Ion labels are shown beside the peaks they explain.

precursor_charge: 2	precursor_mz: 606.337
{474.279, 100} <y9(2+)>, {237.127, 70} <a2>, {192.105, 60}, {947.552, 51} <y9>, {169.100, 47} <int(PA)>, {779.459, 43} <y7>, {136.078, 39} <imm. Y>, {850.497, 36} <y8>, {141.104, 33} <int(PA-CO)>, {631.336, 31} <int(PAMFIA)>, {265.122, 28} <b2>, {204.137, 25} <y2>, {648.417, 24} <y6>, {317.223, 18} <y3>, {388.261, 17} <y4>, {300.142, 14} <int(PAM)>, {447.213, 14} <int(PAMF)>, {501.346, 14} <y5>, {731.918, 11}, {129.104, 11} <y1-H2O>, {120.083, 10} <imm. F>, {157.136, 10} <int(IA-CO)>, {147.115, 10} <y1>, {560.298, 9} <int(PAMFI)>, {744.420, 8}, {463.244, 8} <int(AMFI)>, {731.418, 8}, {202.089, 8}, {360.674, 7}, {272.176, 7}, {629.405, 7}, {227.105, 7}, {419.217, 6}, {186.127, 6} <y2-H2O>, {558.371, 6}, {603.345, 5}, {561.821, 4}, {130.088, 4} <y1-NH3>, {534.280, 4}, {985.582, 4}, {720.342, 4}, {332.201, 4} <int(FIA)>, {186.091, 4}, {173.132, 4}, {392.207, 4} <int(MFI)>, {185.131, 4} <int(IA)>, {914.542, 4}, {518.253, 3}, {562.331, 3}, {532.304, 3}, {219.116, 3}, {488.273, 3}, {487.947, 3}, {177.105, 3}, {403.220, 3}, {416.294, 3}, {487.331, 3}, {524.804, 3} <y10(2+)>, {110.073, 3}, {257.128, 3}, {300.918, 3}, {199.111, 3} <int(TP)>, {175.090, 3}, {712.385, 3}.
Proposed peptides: {"YTPAMFIAIGK": "99%"}
Chemical formula: C58H90N12O14S | Calculated mass: 1210.6420 Da | Backbone bonds with an ion: 10 of 10 | Order not fixed by the main ion series: none

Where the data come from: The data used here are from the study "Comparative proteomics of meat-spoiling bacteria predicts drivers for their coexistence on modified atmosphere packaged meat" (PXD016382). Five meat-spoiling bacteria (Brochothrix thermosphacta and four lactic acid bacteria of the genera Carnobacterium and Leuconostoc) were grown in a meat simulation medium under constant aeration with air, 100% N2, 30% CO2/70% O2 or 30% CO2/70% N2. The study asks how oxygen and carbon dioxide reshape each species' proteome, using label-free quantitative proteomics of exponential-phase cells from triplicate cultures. Conditions of this sample: material: bacterial cells; medium: meat simulation medium; time: exponential growth phase. Protein digestion was performed with trypsin. Instrument: Q Exactive HF-X (fragmentation by HCD).